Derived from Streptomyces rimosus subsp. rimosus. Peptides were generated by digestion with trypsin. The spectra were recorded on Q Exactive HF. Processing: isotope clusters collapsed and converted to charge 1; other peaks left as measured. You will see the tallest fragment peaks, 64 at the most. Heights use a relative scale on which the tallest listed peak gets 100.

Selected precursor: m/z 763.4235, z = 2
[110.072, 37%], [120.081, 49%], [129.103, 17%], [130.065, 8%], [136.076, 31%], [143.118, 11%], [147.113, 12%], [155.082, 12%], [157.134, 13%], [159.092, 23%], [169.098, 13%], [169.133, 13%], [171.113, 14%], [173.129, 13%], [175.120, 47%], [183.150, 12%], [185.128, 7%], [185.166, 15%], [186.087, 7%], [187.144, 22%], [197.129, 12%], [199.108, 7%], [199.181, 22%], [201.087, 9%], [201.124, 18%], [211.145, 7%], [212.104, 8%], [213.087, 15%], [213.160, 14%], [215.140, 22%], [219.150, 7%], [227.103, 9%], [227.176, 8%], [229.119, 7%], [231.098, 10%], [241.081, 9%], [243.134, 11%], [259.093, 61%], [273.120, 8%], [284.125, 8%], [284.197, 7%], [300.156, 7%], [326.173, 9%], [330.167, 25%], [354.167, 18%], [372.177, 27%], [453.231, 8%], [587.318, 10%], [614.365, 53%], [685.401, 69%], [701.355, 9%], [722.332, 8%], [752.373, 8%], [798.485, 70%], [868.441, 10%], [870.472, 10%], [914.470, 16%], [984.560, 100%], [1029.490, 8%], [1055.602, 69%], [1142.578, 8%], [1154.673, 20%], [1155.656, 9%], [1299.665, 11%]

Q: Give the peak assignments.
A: 175.120: y1+, 614.365: y5+, 685.401: y6+, 798.485: y7+, 984.560: y8+, 1055.602: y9+, 1154.673: y10+, 259.093: b2+, 372.177: b3+, 241.081: b2-H2O+, 354.167: b3-H2O+, 453.231: b4-H2O+, 231.098: a2+, 143.118: int. VA-CO, 157.134: int. LA-CO, 169.098: int. AP, 171.113: int. VA, 185.128: int. LA, 185.166: int. IV-CO, 187.144: int. TL-CO, 197.129: int. TL-H2O, 199.108: int. PT, 213.160: int. IV, 215.140: int. TL, 243.134: int. EI, 284.197: int. IVA, 159.092: W immonium

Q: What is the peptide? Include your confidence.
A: EEIVAWLAPTLQR, 99%

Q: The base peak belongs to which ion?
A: m/z 984.560 is y8+: the last 8 residues (WLAPTLQR), charge 1+.